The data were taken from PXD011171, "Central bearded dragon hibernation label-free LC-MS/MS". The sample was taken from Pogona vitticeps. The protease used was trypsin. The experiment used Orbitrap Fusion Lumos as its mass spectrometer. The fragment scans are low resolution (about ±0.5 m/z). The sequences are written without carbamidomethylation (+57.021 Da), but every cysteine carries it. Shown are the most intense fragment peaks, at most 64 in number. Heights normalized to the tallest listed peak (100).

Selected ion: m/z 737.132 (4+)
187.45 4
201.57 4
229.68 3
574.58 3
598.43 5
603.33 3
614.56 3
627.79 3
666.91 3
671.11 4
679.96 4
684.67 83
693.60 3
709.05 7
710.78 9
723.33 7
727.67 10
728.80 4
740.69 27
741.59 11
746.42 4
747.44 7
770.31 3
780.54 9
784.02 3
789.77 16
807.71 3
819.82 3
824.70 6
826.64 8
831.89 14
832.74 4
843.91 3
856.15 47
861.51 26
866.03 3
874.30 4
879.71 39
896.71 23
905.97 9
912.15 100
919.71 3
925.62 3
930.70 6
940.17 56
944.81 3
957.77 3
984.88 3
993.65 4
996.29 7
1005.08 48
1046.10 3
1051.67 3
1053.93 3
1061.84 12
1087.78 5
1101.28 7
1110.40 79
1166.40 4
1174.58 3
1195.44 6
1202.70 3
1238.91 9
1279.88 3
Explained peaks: 727.67 -> b7+, 728.80 -> b7+ isotope, 740.69 -> y21+++, 780.54 -> y15++, 789.77 -> y8+, 1005.08 -> y19++, 1061.84 -> y20++, 1087.78 -> y11+, 1110.40 -> y21++, 1202.70 -> y12+, 1238.91 -> y24++
Sequence: ILNESGLPIMSACDLEDAARKAVASVSK
Est. probability: 0.90
Close rivals: nothing close
PTMs: only the fixed ones | Formula: C124H213N35O43S2 | Bond coverage: 8 of 27 | Measured neutral mass: 2944.499 Da | Residues whose order the peaks leave open: I1-E4, S5-L7, M10-C13, D14-E16, A18-R20, K21-K28